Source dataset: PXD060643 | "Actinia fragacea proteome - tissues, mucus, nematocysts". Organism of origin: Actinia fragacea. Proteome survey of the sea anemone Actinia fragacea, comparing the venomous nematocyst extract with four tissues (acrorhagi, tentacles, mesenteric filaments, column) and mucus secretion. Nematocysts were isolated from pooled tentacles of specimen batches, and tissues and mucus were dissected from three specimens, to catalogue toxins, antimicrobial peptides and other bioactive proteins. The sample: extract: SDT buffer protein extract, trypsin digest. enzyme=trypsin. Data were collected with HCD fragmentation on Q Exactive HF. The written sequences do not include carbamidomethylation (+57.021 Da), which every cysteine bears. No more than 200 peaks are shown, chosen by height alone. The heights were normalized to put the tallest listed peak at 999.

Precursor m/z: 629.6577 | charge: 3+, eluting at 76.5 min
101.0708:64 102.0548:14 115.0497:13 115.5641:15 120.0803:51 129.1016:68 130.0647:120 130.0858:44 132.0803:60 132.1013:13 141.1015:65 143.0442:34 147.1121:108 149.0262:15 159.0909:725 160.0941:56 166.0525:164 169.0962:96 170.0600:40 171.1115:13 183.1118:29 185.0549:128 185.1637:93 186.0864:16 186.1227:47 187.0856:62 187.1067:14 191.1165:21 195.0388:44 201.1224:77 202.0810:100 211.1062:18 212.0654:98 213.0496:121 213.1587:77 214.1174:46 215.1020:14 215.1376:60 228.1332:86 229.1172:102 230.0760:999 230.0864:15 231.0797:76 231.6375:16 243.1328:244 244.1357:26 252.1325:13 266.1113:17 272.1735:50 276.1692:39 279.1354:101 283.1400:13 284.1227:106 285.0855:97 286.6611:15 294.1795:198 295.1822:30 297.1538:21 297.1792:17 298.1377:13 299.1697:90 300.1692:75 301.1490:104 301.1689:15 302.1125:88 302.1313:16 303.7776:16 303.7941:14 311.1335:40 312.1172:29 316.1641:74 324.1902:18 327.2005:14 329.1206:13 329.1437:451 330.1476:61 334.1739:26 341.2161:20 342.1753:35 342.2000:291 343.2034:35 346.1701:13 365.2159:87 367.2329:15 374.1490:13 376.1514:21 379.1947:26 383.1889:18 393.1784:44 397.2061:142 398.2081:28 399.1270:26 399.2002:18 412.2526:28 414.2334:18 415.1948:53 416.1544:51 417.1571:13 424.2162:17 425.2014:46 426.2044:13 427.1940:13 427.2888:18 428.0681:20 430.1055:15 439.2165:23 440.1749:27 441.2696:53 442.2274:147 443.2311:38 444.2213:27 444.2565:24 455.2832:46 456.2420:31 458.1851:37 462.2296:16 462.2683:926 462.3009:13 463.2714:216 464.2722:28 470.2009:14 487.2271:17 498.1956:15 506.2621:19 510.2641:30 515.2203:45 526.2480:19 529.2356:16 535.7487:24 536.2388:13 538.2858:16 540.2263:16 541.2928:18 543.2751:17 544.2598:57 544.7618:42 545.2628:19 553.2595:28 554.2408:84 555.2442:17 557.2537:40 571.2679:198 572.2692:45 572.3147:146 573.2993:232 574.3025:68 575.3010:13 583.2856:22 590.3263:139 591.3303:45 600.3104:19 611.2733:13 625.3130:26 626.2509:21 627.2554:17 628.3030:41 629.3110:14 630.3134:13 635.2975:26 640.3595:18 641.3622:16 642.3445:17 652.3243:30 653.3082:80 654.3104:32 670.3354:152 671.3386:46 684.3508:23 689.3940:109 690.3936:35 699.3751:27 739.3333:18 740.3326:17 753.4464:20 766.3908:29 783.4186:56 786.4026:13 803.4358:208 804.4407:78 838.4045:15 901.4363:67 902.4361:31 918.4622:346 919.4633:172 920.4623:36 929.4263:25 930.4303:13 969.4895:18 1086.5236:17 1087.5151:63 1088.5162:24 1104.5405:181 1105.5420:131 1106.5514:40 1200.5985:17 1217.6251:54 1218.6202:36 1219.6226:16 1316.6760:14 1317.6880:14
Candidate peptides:
1. DNVIEVLWDNVQPAFK 99%
Modifications: none
Calculated monoisotopic mass: 1885.9574 Da
Precursor error: -3.3 ppm
Share of listed intensity explained: 79%
Cleavages seen: 14 of 15
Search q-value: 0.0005
Neutral mass: 1885.951 Da
Ions assigned: b2 at 230.0760, y4 at 462.2683, immonium W at 159.0909, b3 at 329.1437, y8 at 918.4622, internal VIE at 342.2000, internal IE at 243.1328, y5-17 at 573.2993, y4 isotope at 463.2714, y7 at 803.4358, y2 at 294.1795, b5 at 571.2679, y9 at 1104.5405, y8 isotope at 919.4633, b6 at 670.3354, b4 at 442.2274, y5 at 590.3263, y9 isotope at 1105.5420, b2-17 at 213.0496, y6 at 689.3940, y1 at 147.1121, a3 at 301.1490, internal EV at 229.1172, a2 at 202.0810, b2-18 at 212.0654, internal PA at 169.0962, internal VI-28 at 185.1637, internal WD at 302.1125, y3 at 365.2159, internal VQ at 228.1332, b5-17 at 554.2408, b6-17 at 653.3082, y7 isotope at 804.4407, internal VI at 213.1587, internal EV-28 at 201.1224, b2 isotope at 231.0797, internal LW at 300.1692, internal PAF at 316.1641, y5-17 isotope at 574.3025, y1-18 at 129.1016, y8-17 at 901.4363, internal PA-28 at 141.1015, immonium Q at 101.0708, y9-17 at 1087.5151, b3 isotope at 330.1476, internal IE-28 at 215.1376, y9-17^2+ at 544.2598, immonium W isotope at 160.0941, b7 at 783.4186, y10 at 1217.6251, internal LWD at 415.1948, internal VIEV at 441.2696, immonium F at 120.0803, internal WDN at 416.1544, internal LW-28 at 272.1735, internal NV-28 at 186.1227, internal IEVL at 455.2832, b6 isotope at 671.3386, b4-17 at 425.2014, internal NV at 214.1174, b5 isotope at 572.2692, internal WDNV at 515.2203, y5 isotope at 591.3303, y1-17 at 130.0858, y9-17^2+ isotope at 544.7618, y9 2nd isotope at 1106.5514, b3-18 at 311.1335, y2-18 at 276.1692, b4 isotope at 443.2311, y10 isotope at 1218.6202, y8 2nd isotope at 920.4623, internal VIE isotope at 343.2034, y6 isotope at 690.3936, internal NVQ at 342.1753, b6-17 isotope at 654.3104, internal NVIE at 456.2420, y8-17 isotope at 902.4361, y2 isotope at 295.1822, b6-18 at 652.3243, y3^2+ at 183.1118, b3-17 at 312.1172, b7-17 at 766.3908, b5-18 at 553.2595, y4 2nd isotope at 464.2722, internal QPAF at 444.2213, internal IE isotope at 244.1357, y9-17 isotope at 1088.5162, y4-18 at 444.2565, internal QPA at 297.1538, y10-18^2+ at 600.3104, y9-17^2+ 2nd isotope at 545.2628, a4 at 414.2334, internal EV-18 at 211.1062, internal VIE-18 at 324.1902, b8 at 969.4895, a5 at 543.2751, y9-18 at 1086.5236, b5-17 isotope at 555.2442, b4-18 at 424.2162, a6 at 642.3445, y10-17 at 1200.5985, y4^2+ at 231.6375, y10 2nd isotope at 1219.6226, internal LWDN at 529.2356, internal NVI at 327.2005, immonium E at 102.0548, b4-17 isotope at 426.2044, y7-17 at 786.4026, y5-17 2nd isotope at 575.3010, internal WDN isotope at 417.1571